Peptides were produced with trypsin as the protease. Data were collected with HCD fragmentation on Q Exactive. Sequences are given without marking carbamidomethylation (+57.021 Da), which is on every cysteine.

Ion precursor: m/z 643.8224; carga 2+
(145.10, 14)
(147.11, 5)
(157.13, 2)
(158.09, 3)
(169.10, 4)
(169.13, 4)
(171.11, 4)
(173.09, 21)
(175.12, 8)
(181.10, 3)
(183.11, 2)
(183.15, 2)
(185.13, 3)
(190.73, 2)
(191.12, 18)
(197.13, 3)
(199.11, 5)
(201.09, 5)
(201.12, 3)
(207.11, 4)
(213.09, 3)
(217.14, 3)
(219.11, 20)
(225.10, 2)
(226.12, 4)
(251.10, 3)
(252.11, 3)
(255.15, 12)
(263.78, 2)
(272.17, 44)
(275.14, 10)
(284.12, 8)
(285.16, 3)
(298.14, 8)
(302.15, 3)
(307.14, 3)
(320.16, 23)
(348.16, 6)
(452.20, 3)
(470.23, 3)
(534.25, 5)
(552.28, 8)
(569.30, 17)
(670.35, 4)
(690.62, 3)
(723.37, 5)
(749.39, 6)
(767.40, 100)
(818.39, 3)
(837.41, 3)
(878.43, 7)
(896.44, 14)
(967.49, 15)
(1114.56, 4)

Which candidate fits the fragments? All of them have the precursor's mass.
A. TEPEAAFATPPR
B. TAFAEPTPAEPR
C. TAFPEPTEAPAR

Selected: B, TAFAEPTPAEPR.

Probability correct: 0.99
Matched peaks: 145.10 (a2); 158.09 (y1-NH3); 169.10 (internal-PA); 171.11 (internal-PT-CO); 173.09 (b2); 175.12 (y1); 181.10 (internal-PT-H2O); 191.12 (internal-AF-CO); 199.11 (internal-PT); 201.09 (internal-AE); 219.11 (internal-AF); 255.15 (y2-NH3); 272.17 (y2); 298.14 (internal-AEP); 302.15 (b3-H2O); 320.16 (b3); 348.16 (internal-FAE); 552.28 (y5-NH3); 569.30 (y5); 670.35 (y6); 749.39 (y7-H2O); 767.40 (y7); 878.43 (y8-H2O); 896.44 (y8); 967.49 (y9); 1114.56 (y10)